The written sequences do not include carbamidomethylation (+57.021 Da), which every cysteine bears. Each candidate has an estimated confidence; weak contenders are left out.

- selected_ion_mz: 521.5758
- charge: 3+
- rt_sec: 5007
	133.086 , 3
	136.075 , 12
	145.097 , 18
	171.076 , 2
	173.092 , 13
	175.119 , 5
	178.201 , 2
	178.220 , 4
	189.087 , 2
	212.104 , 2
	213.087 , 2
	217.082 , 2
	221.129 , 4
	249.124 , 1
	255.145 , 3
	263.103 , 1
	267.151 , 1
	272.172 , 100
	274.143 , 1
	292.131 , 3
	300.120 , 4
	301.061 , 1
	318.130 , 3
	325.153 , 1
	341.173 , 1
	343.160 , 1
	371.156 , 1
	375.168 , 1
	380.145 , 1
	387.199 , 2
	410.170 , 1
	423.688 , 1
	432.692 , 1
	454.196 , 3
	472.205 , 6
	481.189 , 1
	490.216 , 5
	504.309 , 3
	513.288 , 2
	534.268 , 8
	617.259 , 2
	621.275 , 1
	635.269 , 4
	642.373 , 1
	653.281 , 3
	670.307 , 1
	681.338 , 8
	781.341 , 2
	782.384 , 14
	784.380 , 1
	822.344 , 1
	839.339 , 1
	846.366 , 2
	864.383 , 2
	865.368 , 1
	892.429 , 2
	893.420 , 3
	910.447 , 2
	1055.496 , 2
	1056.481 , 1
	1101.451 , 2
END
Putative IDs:
1) TATSEYQTFFDPR	99%
PTMs: none
Calculated monoisotopic mass: 1561.7049 Da
Cleavages seen: 10 of 12
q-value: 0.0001
Measured neutral mass: 1561.706 Da
Peak identities: 175.12 y1 | 272.17 y2 | 387.20 y3 | 534.27 y4 | 681.34 y5 | 341.17 y5(2+) | 782.38 y6 | 910.45 y7 | 173.09 b2 | 274.14 b3 | 490.22 b5 | 653.28 b6 | 781.34 b7 | 255.15 y2-NH3 | 892.43 y7-H2O | 893.42 y7-NH3 | 1055.50 y8-H2O | 1056.48 y8-NH3 | 343.16 b4-H2O | 472.21 b5-H2O | 635.27 b6-H2O | 864.38 b8-H2O | 865.37 b8-NH3 | 145.10 a2 | 171.08 int. TS-H2O | 189.09 int. TS | 213.09 int. DP | 217.08 int. SE | 221.13 int. TF-CO | 249.12 int. TF | 263.10 int. FD | 292.13 int. YQ | 300.12 int. TSE-H2O | 318.13 int. TSE | 380.15 int. SEY | 410.17 int. FFD | 136.08 immonium Y

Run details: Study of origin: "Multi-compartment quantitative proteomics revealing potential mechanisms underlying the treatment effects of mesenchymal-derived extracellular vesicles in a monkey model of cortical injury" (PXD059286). The analysed material came from Macaca mulatta. Recorded for this sample: material: depleted plasma; health: cortical injury of primary motor cortex; time: 14 days after injury (before second infusion). Protein digestion was performed with trypsin. Instrument: Orbitrap Fusion Lumos, HCD.